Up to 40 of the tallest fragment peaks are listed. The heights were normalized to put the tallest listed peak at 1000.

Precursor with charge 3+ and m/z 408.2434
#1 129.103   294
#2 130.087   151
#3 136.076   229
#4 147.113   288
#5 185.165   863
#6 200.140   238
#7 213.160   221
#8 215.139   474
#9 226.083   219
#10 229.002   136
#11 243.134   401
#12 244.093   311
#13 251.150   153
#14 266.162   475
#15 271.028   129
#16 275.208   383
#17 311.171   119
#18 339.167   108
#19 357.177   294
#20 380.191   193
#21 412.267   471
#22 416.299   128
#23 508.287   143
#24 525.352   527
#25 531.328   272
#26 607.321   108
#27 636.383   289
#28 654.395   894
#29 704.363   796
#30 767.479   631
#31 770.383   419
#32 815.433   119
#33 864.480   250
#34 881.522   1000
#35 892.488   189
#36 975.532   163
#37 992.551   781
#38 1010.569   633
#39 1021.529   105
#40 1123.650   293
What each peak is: y1-H2O 129.103; y1-NH3 130.087; y1 147.113; a2 185.165; b2 213.160; LE-CO internal 215.139; EN-H2O internal 226.083; LE internal 243.134; EN internal 244.093; LH internal 251.150; HK internal 266.162; y2 275.208; LEN-H2O internal 339.167; LEN internal 357.177; ELH internal 380.191; y3 412.267; ELHK internal 508.287; y4 525.352; y5-H2O 636.383; y5 654.395; y6 767.479; y7 881.522; y8-H2O 992.551; y8 1010.569; y9 1123.650
Rank 1: VLENIELHKK 0.99
Modifications: none | Chemical formula: C55H95N15O16 | Precursor error: +0.2 ppm | Share of listed intensity explained: 76% | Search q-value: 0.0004 | Precursor neutral mass: 1221.708 Da | Residues whose order the peaks leave open: none

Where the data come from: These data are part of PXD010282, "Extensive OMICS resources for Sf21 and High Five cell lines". Organisms in this study: Spodoptera frugiperda and Trichoplusia ni. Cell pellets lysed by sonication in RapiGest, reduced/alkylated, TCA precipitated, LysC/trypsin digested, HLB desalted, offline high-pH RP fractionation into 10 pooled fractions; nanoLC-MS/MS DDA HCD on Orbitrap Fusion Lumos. Conditions of this sample: strain: High Five; material: cells; extract: tryptic peptides, high pH reversed-phase prefractionated; method: MaxQuant Andromeda peak list, HCD FTMS. The digestion used trypsin. These are deconvoluted peaks, so an ion of higher charge, the precursor included, can appear at its 1+ m/z.